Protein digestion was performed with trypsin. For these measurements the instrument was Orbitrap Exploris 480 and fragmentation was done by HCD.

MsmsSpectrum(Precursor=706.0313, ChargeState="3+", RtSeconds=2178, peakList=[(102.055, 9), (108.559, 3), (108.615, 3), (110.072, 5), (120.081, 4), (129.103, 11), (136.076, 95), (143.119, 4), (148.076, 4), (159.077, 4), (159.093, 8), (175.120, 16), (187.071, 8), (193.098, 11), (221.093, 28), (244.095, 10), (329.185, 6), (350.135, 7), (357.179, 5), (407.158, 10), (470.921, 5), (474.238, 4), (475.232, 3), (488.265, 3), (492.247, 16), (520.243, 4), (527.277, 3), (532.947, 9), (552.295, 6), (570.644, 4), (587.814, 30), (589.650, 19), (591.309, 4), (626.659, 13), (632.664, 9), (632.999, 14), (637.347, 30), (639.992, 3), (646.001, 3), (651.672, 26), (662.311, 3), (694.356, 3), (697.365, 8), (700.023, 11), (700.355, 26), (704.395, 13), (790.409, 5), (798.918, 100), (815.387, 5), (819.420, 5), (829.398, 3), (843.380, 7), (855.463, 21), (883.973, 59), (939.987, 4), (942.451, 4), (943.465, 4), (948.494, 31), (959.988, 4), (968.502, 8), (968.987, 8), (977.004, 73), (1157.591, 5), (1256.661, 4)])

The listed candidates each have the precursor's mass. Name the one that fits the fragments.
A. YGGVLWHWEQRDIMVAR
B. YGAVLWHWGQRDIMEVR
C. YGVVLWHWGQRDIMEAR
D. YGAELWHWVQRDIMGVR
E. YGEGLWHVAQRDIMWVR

The answer is E, YGEGLWHVAQRDIMWVR.

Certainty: 90%
Fragment ions: 102.055 imm. E, 110.072 imm. H, 136.076 imm. Y, 159.077 internal GE-CO, 159.093 imm. W, 175.120 y1, 187.071 internal GE, 193.098 a2, 221.093 b2, 244.095 internal GEG, 350.135 b3, 357.179 internal GEGL, 407.158 b4, 488.265 y7²⁺, 492.247 a5, 520.243 b5, 552.295 y8²⁺, 587.814 y9²⁺, 589.650 y14³⁺, 591.309 y4, 632.664 y15³⁺, 632.999 y15³⁺ iso1, 637.347 y10²⁺, 651.672 y16³⁺, 697.365 y11-NH3²⁺, 700.023 parent-H2O³⁺, 700.355 parent-NH3³⁺, 704.395 y5, 790.409 y12-NH3²⁺, 798.918 y12²⁺, 815.387 a7, 819.420 y6, 843.380 b7, 855.463 y13²⁺, 883.973 y14²⁺, 939.987 y15-NH3²⁺, 942.451 b8, 948.494 y15²⁺, 977.004 y16²⁺, 1157.591 y9-NH3, 1256.661 y10-NH3